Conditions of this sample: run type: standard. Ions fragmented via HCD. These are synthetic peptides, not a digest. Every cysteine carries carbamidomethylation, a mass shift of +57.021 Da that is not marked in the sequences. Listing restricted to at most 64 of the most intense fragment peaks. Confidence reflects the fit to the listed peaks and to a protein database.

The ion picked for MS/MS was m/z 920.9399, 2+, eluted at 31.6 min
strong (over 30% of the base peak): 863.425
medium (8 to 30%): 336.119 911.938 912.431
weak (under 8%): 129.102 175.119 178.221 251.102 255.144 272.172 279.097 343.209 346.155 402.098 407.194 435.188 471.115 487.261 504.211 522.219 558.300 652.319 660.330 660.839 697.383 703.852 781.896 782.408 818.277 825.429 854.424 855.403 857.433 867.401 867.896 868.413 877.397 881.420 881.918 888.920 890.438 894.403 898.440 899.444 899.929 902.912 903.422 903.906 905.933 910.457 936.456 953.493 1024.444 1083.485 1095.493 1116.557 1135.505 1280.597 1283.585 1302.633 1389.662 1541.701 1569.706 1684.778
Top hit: DYGVSWYQQRAGSAPR
Reliability: 99%
Formula: C81H117N25O25; Precursor error: +0.0 ppm; Precursor neutral mass: 1839.865 Da; Order not fixed by the main ion series: W6-R10, G12-S13
Fragment assignments: y1 175.119, a2 251.102, y2-17 255.144, y2 272.172, b2 279.097, b3 336.119, y3 343.209, a4 407.194, b4 435.188, y5 487.261, b5-18 504.211, b5 522.219, y6 558.300, y11^2 660.330, y12^2 703.852, y14^2 781.896, y8-17 825.429, y15-18^2 854.424, y15^2 863.425, precursor-18^2 911.938, precursor-17^2 912.431, y9-17 953.493, y10-17 1116.557, b10 1283.585, y11-17 1302.633, y12-17 1389.662, b14 1569.706